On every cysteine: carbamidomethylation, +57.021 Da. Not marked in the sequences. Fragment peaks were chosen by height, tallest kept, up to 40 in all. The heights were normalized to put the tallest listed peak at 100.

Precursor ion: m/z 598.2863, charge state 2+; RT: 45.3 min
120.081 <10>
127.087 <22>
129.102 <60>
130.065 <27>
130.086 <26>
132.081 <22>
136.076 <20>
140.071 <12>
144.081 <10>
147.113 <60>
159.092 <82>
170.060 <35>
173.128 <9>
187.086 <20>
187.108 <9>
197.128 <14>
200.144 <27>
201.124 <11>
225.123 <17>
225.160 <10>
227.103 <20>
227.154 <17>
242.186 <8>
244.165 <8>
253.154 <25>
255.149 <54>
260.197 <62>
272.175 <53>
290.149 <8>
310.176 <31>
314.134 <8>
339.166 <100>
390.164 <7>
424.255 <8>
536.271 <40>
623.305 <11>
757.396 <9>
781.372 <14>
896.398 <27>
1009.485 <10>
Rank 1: WLDGTSPEYK
Chance of being right: 99%
Competing matches: none
PTMs: none
Bonds covered: 7 of 9
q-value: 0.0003
Protein: Collectin-12 (COLEC12, A0A3Q2HGB8)
Position in protein: 732-741
Protein's organism: Equus caballus
Measured neutral mass: 1194.558 Da
Stretches of unproven order: G4-T5, P7-E8
Annotation: y1-H2O+ 129.10; y1-NH3+ 130.09; immonium Y 136.08; y1+ 147.11; immonium W 159.09; a2+ 272.18; y2+ 310.18; int. SPE 314.13; int. PEY 390.16; y4+ 536.27; y5+ 623.31; y7+ 781.37; y8+ 896.40; y9+ 1009.49

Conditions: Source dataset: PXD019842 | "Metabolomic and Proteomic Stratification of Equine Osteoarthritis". organism=Equus caballus. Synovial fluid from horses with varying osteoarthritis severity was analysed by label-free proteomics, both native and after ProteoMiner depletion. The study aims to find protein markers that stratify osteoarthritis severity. Experimental condition: material: synovial fluid; extract: ProteoMiner depleted. The digest was prepared with trypsin. Run on Q Exactive.